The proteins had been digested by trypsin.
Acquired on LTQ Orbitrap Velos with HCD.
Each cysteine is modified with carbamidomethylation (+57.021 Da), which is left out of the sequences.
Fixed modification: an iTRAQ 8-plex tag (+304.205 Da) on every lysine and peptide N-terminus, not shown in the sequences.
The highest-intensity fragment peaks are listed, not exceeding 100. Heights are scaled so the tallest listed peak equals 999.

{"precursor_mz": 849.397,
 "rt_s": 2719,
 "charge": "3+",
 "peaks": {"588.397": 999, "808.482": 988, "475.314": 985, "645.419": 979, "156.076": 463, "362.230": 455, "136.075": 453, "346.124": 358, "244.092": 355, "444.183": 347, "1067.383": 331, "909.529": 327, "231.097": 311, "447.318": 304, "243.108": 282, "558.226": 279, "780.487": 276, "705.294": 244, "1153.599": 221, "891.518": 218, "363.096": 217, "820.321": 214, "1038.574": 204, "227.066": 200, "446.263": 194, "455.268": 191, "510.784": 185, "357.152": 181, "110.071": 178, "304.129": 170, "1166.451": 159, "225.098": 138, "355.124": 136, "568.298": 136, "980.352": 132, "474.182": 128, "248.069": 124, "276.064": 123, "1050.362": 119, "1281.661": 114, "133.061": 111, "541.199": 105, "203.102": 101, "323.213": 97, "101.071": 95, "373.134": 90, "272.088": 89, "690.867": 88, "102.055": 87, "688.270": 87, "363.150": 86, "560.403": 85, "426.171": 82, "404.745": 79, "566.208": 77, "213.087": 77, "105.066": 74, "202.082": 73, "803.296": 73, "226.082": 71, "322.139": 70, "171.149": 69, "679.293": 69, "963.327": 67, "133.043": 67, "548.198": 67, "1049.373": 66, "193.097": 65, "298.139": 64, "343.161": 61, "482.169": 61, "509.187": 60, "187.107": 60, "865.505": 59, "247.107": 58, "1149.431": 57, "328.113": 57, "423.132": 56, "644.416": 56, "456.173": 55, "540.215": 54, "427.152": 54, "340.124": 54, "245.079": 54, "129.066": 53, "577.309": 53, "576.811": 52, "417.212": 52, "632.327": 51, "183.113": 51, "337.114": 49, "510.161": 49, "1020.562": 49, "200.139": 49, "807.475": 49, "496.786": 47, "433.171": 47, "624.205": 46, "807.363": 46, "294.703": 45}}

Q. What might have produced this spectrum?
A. GILGYTEDQVVSCDFNSNSH
Est. probability: 99%
Not ruled out: none found

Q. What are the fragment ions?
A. b3 588.397 | b5 808.482 | b2 475.314 | b4 645.419 | y1 156.076 | b1 362.230 | immonium Y 136.075 | internal TED 346.124 | internal DQ 244.092 | y4 444.183 | y9 1067.383 | b6 909.529 | internal TE 231.097 | a2 447.318 | y2 243.108 | y5 558.226 | a5 780.487 | y6 705.294 | b8 1153.599 | b6-18 891.518 | internal SCD 363.096 | y7 820.321 | b7 1038.574 | internal ED-18 227.066 | y3 357.152 | immonium H 110.071 | internal GYT-18 304.129 | y10 1166.451 | y2-18 225.098 | internal EDQ-18 355.124 | y8 980.352 | internal TEDQ 474.182 | internal SC 248.069 | internal CD 276.064 | y9-17 1050.362 | b9 1281.661 | y5-17 541.199 | internal TE-28 203.102 | immonium Q 101.071 | internal EDQ 373.134 | immonium E 102.055 | y6-17 688.270 | a3 560.403 | y4-18 426.171 | internal TE-18 213.087 | internal NS 202.082 | y7-17 803.296 | internal GYT 322.139 | y8-17 963.327 | immonium C(cam) 133.043 | y9-18 1049.373 | internal DQV 343.161 | y8-17^2 482.169 | internal YTED 509.187 | internal VS 187.107 | y10-17 1149.431 | internal TED-18 328.113 | internal CDF 423.132 | y5-18 540.215 | y4-17 427.152 | y3-17 340.124 | internal ED 245.079 | internal SCDF 510.161 | b7-18 1020.562

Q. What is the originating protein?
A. Glyceraldehyde-3-phosphate dehydrogenase (Gapdh, P04797, Rattus norvegicus), residues 270 to 289 (not unique: other genes encoding it, 8).

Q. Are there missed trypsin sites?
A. No, none.

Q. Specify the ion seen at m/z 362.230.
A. The ion b1 accounts for m/z 362.230: the first residue (G), charge 1+.